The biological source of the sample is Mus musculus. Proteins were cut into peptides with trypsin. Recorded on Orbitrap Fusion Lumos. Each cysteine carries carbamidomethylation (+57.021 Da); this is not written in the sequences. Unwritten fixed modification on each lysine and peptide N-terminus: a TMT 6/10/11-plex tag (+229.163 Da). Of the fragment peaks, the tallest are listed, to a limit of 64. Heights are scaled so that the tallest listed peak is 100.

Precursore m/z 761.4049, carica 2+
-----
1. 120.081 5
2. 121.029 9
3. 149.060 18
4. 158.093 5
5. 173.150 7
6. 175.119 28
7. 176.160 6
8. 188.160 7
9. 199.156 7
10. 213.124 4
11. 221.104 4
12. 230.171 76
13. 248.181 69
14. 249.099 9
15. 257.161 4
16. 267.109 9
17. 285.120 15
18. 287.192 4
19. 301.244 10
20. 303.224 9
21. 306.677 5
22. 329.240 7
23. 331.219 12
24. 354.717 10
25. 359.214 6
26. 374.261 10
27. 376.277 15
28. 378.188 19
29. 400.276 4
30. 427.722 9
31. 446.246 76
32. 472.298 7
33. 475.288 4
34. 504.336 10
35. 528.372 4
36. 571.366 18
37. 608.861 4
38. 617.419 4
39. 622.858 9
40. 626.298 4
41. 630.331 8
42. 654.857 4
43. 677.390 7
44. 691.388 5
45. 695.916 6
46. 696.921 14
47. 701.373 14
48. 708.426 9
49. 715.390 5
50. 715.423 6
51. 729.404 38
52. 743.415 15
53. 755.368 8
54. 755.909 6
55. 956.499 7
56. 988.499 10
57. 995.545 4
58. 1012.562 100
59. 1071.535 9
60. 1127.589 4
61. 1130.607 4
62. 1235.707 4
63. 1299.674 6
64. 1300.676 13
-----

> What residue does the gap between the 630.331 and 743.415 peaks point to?
Between the peaks lies a gap of 113.084, matching leucine or isoleucine (L/I), for which the residue mass is 113.084.

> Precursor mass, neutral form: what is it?
It is 1520.795 Da, since (m/z − 1.00728) × 2 gives that value.

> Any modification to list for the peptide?
Yes. Modification(s): oxidation on M9.

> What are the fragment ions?
175.119 (y1 +R); 331.219 (b1 +T); 446.246 (b2 +D); 630.331 (b4 +PS); 743.415 (b5 +I); 988.499 (b8 +MGG); 158.093 (y1-NH3); 257.161 (y2-NH3); 715.390 (y7-CH4SO); 1012.562 (y10-CH4SO); 1127.589 (y11-CH4SO); 1071.535 (b9-CH4SO); 303.224 (a1); 715.423 (a5); 729.404 (precursor-CH4SO²⁺); 230.171 (whole tag)

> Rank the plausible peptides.
TDPSIMGGM[Oxidation]IVR, 90%; TDPSIM[Oxidation]GGMIVR, 10%
These differ only in where the modification sits.
Another precursor seems to contribute: EIVHIQAGQCGNQIGAK, 3+, precursor 761.09. Ions: 376.277 (y1); 472.298 (b2); 504.336 (y3); 571.366 (b3); 617.419 (y4); 708.426 (b4)